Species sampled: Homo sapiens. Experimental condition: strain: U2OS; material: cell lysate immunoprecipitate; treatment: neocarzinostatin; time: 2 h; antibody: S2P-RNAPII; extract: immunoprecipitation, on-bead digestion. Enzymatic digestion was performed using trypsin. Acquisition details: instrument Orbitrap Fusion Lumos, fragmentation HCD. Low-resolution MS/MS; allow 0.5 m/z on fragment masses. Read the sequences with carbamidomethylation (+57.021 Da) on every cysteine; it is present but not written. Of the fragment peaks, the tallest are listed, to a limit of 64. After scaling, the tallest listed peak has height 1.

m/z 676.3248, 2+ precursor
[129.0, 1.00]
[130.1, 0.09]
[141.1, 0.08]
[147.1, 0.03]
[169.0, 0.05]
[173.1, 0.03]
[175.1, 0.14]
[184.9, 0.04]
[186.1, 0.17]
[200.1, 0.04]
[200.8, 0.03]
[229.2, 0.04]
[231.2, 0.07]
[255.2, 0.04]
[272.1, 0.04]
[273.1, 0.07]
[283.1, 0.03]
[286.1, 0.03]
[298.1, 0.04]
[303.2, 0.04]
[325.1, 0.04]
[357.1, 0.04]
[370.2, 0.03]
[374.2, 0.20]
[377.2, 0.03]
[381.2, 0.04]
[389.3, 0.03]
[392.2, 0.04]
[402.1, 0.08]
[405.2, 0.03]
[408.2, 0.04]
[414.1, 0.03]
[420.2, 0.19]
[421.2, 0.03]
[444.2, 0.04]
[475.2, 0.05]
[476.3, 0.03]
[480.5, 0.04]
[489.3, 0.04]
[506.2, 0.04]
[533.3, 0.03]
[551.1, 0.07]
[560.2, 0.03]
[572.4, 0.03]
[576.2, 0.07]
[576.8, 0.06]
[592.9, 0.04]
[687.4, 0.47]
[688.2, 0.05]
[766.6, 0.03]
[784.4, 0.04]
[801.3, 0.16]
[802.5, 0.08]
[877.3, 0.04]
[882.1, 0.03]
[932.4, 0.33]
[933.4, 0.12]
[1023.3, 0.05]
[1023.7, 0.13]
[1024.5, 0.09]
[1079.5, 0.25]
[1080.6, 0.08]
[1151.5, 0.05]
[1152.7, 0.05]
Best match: SGKFMNPTDQAR
Estimated probability: 0.99
Elemental formula: C56H90N18O19S
Calculated monoisotopic mass: 1350.6350 Da
Mass error: +0.0 ppm
Cleavages seen: 7 of 11
Protein: WW domain-binding protein 11 (WBP11, Q9Y2W2)
Protein positions: 11-22
Precursor neutral mass: 1350.635 Da
Assigned peaks:
| m/z | ion |
|---|---|
| 175.1 | y1 |
| 374.2 | y3 |
| 489.3 | y4 |
| 687.4 | y6 |
| 801.3 | y7 |
| 932.4 | y8 |
| 1079.5 | y9 |
| 273.1 | b3 |
| 420.2 | b4 |
| 229.2 | y2-NH3 |
| 357.1 | y3-NH3 |
| 784.4 | y7-NH3 |
| 255.2 | b3-H2O |
| 402.1 | b4-H2O |
| 533.3 | b5-H2O |
| 392.2 | a4 |
| 421.2 | b4 M+1 |
| 688.2 | y6 M+1 |
| 802.5 | y7 M+1 |
| 933.4 | y8 M+1 |
| 1080.6 | y9 M+1 |